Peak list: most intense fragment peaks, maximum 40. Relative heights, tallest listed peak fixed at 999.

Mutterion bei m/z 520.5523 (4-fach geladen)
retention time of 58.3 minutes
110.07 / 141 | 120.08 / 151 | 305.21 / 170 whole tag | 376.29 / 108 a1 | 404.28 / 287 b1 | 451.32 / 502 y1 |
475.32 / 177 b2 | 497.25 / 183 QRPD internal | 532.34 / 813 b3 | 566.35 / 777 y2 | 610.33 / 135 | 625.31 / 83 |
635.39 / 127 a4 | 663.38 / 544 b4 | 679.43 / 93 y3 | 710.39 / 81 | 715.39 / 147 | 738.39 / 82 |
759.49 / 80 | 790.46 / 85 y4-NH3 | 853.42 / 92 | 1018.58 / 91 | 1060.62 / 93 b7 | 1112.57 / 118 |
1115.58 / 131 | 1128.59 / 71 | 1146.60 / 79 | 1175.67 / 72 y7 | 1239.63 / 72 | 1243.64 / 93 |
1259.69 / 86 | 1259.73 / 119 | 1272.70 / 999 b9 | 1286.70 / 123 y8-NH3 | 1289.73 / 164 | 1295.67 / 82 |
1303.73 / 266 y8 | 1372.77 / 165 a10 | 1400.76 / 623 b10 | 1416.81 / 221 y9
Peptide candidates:
#1 [TMTpro]-VAGMLQRPDQLDK[TMTpro], 99%
Theoretical neutral mass: 2078.1803 Da
Precursor error: -0.1 ppm
Matched intensity: 75%
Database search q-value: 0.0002
Protein: Exocyst complex component 3 (Exoc3, Q62825)

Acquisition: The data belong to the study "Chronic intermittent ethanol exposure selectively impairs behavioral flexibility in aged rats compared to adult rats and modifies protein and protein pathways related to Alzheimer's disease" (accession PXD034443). Taxon: Rattus norvegicus. Sample details: material: hippocampus; time: aged (70 weeks old at start); tmt mix: ethanol gavage and water gavage rats; fraction: 10. Digestion: trypsin. Data were collected on Q Exactive HF.